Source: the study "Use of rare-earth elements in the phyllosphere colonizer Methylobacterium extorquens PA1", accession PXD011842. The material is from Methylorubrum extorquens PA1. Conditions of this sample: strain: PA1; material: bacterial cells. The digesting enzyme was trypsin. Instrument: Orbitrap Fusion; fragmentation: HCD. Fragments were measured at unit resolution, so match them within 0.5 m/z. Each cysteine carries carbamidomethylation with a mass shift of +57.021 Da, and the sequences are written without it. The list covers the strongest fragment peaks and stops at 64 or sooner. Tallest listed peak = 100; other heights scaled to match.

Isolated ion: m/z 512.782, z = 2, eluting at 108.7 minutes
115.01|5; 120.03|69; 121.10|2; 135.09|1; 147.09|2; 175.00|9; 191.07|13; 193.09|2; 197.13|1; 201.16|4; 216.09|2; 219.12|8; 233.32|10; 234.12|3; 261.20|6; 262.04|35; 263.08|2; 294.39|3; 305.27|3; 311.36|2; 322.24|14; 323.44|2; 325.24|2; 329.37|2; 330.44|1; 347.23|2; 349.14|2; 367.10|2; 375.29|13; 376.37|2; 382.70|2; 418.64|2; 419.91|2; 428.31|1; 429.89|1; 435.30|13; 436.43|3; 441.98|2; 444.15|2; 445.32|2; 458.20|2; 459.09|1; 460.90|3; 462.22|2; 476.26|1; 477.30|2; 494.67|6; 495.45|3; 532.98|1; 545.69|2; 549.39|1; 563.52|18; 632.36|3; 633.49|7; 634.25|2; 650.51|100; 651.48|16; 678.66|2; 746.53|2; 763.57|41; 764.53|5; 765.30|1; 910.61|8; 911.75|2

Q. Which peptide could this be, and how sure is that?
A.
1. [Carbamyl]-AFISQLFR | probable

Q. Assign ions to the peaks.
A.
175.00 y1 +R
322.24 y2 +F
435.30 y3 +L
563.52 y4 +Q
650.51 y5 +S
763.57 y6 +I
910.61 y7 +F
115.01 b1 +[Carbamyl]-A
262.04 b2 +F
375.29 b3 +I
305.27 y2-NH3
632.36 y5-H2O
633.49 y5-NH3
746.53 y6-NH3
120.03 imm. F
376.37 b3 isotope
436.43 y3 isotope
651.48 y5 isotope
764.53 y6 isotope
911.75 y7 isotope

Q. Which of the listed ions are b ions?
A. b1, b2 and b3.

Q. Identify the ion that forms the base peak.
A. The signal at m/z 650.51 corresponds to y5, namely the last 5 residues (SQLFR), charge 1+.

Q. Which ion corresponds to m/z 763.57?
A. The signal at m/z 763.57 corresponds to y6, namely the last 6 residues (ISQLFR), charge 1+.

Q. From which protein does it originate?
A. Cell envelope protein SmpA (BK022_07570, A0A1S1P753), residues 134 to 141.